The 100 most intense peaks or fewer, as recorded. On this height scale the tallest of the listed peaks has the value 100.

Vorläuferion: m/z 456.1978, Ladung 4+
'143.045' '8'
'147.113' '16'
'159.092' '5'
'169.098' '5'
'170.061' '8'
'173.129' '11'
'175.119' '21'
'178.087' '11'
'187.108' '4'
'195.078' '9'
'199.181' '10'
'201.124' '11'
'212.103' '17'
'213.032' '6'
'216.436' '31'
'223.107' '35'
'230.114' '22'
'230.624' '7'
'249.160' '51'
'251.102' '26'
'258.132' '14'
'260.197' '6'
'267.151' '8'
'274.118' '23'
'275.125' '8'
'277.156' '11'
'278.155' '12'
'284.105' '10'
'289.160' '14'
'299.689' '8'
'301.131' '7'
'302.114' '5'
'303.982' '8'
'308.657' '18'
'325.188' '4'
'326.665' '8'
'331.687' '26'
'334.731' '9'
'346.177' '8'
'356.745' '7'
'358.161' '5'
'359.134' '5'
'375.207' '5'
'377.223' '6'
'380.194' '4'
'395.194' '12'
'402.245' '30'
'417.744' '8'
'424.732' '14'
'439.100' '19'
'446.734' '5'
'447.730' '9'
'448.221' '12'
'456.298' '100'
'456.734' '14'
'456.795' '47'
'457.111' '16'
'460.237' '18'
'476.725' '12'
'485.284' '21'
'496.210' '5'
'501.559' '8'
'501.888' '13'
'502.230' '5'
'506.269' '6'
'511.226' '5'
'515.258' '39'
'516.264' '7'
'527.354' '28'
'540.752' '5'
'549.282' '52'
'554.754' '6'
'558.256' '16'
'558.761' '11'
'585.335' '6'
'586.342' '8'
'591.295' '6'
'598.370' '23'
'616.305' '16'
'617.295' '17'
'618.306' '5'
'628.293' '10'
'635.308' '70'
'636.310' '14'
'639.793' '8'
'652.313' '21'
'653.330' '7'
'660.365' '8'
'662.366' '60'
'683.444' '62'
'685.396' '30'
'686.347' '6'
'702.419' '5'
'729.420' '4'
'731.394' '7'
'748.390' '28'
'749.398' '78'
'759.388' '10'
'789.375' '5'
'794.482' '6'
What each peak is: 159.092 = W immonium | 175.119 = y_1 | 258.132 = y_4++ | 274.118 = a_2 | 284.105 = b_2-H2O | 302.114 = b_2 | 326.665 = y_5++ | 395.194 = y_6++ | 476.725 = y_7++ | 515.258 = y_4 | 516.264 = y_4 isotope | 558.256 = y_8++ | 558.761 = y_8++ isotope | 639.793 = y_9++ | 652.313 = y_5 | 789.375 = y_6
Ranked matches:
1. DWQNYYYHHPQDR [probable, 90%]
Chemical formula: C83H104N24O24
Theoretical neutral mass: 1820.7655 Da
Precursor error: -1.9 ppm
Share of listed intensity explained: 13%
Backbone bonds with an ion: 8 of 12
Protein's organism: Bos taurus
Precursor neutral mass: 1820.762 Da
Stretches of unproven order: D1-W2, Q3-N4, P10-D12
Apparently also in the isolation window: YLEEVMK, charge 2, m/z 456.23; its peaks: 147.113 = y_1 | 277.156 = b_2 | 278.155 = y_2 | 377.223 = y_3 | 506.269 = y_4 | 635.308 = y_5 | 748.390 = y_6

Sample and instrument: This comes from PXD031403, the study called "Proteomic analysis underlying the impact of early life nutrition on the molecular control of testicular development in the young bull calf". The sample material stems from Bos taurus. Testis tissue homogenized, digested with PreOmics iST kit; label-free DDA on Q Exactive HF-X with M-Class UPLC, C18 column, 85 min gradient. Sample details: material: testes parenchyma. Proteolysis: trypsin. Precursor fragmentation: HCD.